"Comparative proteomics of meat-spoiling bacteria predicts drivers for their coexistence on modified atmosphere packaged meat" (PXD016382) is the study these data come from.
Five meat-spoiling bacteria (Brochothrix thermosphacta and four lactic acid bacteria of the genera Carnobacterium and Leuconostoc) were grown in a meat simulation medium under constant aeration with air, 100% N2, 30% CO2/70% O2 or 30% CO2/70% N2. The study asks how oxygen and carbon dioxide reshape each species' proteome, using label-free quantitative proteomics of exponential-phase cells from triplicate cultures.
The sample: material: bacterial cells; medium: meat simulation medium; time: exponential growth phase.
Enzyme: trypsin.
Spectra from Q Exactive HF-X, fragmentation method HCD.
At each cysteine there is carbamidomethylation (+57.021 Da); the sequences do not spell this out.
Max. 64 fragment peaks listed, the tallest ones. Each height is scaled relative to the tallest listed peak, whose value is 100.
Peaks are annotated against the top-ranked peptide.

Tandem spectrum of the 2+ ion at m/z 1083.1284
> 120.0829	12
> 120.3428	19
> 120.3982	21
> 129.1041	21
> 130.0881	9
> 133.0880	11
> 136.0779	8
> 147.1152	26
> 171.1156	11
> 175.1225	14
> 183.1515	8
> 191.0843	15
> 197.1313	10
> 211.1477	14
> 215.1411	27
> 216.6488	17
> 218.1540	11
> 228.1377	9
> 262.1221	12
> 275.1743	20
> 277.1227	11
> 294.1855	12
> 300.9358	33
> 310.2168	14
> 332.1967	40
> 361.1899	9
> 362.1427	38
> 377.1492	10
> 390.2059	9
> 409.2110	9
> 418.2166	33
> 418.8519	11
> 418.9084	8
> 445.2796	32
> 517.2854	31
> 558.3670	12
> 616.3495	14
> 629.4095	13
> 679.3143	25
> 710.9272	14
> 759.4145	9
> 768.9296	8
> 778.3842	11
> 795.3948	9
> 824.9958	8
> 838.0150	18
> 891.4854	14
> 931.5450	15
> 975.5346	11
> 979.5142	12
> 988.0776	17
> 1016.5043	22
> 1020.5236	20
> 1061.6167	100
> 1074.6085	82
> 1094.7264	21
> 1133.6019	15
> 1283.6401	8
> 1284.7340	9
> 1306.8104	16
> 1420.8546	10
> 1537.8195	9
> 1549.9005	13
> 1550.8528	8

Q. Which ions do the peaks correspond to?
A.
1074.6085	prec-NH3^2
332.1967	y4
418.2166	b4
445.2796	y5
517.2854	b5
147.1152	y1
1094.7264	y11
129.1041	y1-H2O
275.1743	y3
988.0776	y20^2
1306.8104	y13
931.5450	y19^2
191.0843	b1
616.3495	b6
310.2168	PLV internal
710.9272	y14^2
629.4095	y7
1549.9005	y15
558.3670	y6
120.0829	imm(F)
218.1540	y2
1420.8546	y14
130.0881	y1-NH3
228.1377	IGG internal
361.1899	b3
768.9296	b14^2
824.9958	y16^2

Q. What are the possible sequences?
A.
1. (carb)-FIGGVVENPDRPLVAILGGAK (high, 90%)

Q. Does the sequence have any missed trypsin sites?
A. No.

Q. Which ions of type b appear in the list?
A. b1, b3, b4, b5, b6 and b14.

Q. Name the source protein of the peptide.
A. Phosphoglycerate kinase (pgk, A0A5F0N648, Carnobacterium divergens), residues 182 to 202.